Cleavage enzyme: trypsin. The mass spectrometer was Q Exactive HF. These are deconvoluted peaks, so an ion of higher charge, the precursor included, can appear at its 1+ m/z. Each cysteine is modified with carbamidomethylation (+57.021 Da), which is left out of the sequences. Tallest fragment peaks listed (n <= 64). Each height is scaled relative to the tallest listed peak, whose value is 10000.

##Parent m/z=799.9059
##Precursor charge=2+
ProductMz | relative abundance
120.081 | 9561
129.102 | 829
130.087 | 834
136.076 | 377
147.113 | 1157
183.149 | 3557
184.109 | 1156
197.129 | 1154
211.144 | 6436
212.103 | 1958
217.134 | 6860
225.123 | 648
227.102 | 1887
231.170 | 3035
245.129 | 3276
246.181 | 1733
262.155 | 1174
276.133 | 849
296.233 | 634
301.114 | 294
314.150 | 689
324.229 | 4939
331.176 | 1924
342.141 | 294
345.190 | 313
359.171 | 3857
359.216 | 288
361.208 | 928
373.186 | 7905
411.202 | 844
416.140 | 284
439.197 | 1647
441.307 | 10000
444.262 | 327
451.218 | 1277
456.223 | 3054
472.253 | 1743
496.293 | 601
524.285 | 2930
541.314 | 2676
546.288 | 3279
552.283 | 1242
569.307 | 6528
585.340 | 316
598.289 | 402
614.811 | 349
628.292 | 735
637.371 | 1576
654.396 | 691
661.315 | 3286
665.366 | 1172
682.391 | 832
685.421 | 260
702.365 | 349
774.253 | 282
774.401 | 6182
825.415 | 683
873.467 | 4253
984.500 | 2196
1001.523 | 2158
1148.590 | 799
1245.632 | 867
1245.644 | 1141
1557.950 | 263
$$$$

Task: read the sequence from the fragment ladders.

The precursor ion at m/z 799.9059 carries charge 2+, so its neutral mass is 1597.797 Da.

In the y series, reading runs from the C-terminus and begins at water plus a proton (19.018):
y1 147.113: +128.095 = K
y2 246.181: +99.068 = V
y3 361.208: +115.027 = D
y5 546.288: +185.080 = a gap that fits A + N, or G + Q (order open)
y6 661.315: +115.027 = D
y7 774.401: +113.086 = L/I
y8 873.467: +99.066 = V
y9 1001.523: +128.056 = Q
y10 1148.590: +147.067 = F
y11 1245.644: +97.054 = P
Step from the last y ion to MH+: 353.16 = an unresolved gap

The b series goes from the N-terminus, and its starting value is a proton (1.007):
b ion 225.123: +224.116 = an unresolved gap
b ion 451.218: +226.095 = a gap that fits E + P (order open)
b ion 598.289: +147.071 = F
b ion 825.415: +227.126 = a gap that fits A + R, or L/I + N, or Q + V (order open)

Given the precursor mass, the b ion at 225.123 and the y ion at 1245.644 break bonds that are 129.04 apart: E

The steps fix {224.116}EPFQVLD{185.080}DVK, where a mass stands for residues that they leave open. L = Leu or Ile.

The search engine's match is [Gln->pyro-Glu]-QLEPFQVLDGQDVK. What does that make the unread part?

Gap 224.116 -> [Gln->pyro-Glu]-QL (224.116)
Gap 185.080 -> GQ (185.080)
Whole peptide: calculated 1597.799 Da, measured 1597.797.

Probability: 99%
What each peak is: imm F (120.081), int PFQ (373.186), y7 (774.401), y8 (873.467), y6 (661.315), y5 (546.288), y9-NH3 (984.500), y9 (1001.523), int PFQV (472.253), y2 (246.181), b4 (451.218), y1 (147.113), a2 (197.129), y11 (1245.644), y3 (361.208), y1-NH3 (130.087), y1-H2O (129.102), y10 (1148.590), b7 (825.415), b2 (225.123), b5 (598.289), y11-NH3 2+ (614.811), int PFQVL (585.340), int DGQ (301.114), int DGQD (416.140)